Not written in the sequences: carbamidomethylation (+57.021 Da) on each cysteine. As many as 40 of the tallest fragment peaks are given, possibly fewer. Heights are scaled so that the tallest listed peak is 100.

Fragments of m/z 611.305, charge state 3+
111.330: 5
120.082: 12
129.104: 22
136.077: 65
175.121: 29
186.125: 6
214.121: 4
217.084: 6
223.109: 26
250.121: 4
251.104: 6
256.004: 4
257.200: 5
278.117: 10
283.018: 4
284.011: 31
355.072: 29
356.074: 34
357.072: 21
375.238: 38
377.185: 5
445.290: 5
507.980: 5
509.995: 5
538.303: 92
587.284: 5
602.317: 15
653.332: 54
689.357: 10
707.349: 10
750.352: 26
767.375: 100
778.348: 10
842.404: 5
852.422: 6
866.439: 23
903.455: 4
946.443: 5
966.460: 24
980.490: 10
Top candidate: KKSEESYNVNDYSLR, secure, 99%
Modifications: none; Chemical formula: C78H122N22O29; Share of listed intensity explained: 75%; Cleavages seen: 10 of 14; Residues the ladder does not order: S3-E5, S13-L14
Marked peaks:
111.330: 5 unknown
120.082: 12 unknown
129.104: 22 b2^2
136.077: 65 imm Y
175.121: 29 y1
186.125: 6 internal-NV-CO
214.121: 4 internal-NV
217.084: 6 internal-SE
223.109: 26 internal-SY-CO
250.121: 4 internal-YN-CO
251.104: 6 internal-SY
256.004: 4 unknown
257.200: 5 b2
278.117: 10 internal-YN
283.018: 4 unknown
284.011: 31 unknown
355.072: 29 unknown
356.074: 34 unknown
357.072: 21 unknown
375.238: 38 y3
377.185: 5 internal-YNV
445.290: 5 unknown
507.980: 5 unknown
509.995: 5 unknown
538.303: 92 y4
587.284: 5 unknown
602.317: 15 b5
653.332: 54 y5
689.357: 10 b6
707.349: 10 unknown
750.352: 26 y6-NH3
767.375: 100 y6
778.348: 10 unknown
842.404: 5 unknown
852.422: 6 b7
866.439: 23 y7
903.455: 4 unknown
946.443: 5 unknown
966.460: 24 b8
980.490: 10 y8

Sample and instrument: The sample was prepared from Homo sapiens. The sample was digested using trypsin. Frag. method: HCD.